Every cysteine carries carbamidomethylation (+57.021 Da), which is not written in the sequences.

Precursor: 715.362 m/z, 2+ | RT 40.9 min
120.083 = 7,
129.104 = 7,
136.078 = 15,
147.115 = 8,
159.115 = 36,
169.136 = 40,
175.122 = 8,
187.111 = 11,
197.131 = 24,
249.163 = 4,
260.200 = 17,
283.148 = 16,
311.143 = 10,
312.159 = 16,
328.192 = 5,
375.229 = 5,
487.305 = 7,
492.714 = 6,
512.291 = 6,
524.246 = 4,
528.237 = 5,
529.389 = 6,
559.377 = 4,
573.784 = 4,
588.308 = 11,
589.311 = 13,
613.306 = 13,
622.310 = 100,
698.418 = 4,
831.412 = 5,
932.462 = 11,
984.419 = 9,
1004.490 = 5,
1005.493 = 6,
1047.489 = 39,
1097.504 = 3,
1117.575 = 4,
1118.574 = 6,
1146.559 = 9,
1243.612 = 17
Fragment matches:
- 147.12: y1
- 260.20: y2
- 375.23: y3
- 512.29: y4
- 831.41: y7
- 932.46: y8
- 1047.49: y9
- 524.25: y9²⁺
- 1146.56: y10
- 573.78: y10²⁺
- 1243.61: y11
- 622.31: y11²⁺
- 187.11: b2
- 129.10: y1-H2O
- 613.31: y11-H2O²⁺
- 159.12: a2
- 169.14: int(VP-CO)
- 197.13: int(VP)
- 312.16: int(PVD)
- 528.24: int(PVDTD)
- 120.08: Imm-F
Candidate peptides:
1. SVPVDTDGFHDLK (99%)
Modified residues: none | Chemical formula: C63H96N16O22 | Explained intensity: 73% | Cleavages seen: 9 of 12 | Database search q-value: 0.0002 | Protein's organism: Brochothrix thermosphacta | Precursor neutral mass: 1428.709 Da

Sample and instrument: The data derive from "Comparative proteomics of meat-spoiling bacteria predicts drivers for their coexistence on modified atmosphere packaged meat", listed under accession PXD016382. The sample: material: bacterial cells; medium: meat simulation medium; time: exponential growth phase. Proteins were subjected to digestion with trypsin. Spectra were recorded on Q Exactive HF-X using HCD fragmentation.